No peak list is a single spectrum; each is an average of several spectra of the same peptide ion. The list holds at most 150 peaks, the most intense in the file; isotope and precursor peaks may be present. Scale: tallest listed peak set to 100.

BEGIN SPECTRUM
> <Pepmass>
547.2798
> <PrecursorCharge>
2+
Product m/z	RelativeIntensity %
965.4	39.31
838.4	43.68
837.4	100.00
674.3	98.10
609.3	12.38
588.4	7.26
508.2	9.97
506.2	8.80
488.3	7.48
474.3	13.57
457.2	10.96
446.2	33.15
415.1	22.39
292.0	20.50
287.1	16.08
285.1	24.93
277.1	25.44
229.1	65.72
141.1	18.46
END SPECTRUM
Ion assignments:
  446.2 y4
  674.3 y6 +ID
  837.4 y7 +Y
  965.4 y9 +GA
  474.3 y9-18(2+)
  229.1 a4
  838.4 y7 M+1
Rank 1: GAGAYIDDIAK
Est. probability: 90%
Formula: C48H76N12O17
Monoisotopic mass: 1092.5451 Da
Bond coverage: 4 of 10
Residues whose order the peaks leave open: G1-A2, G3-A4, I6-D7, D8-K11

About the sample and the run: The sample analysed here came from Zea mays. Peptide fragmentation: HCD. Fragment m/z values are accurate only to about 0.5.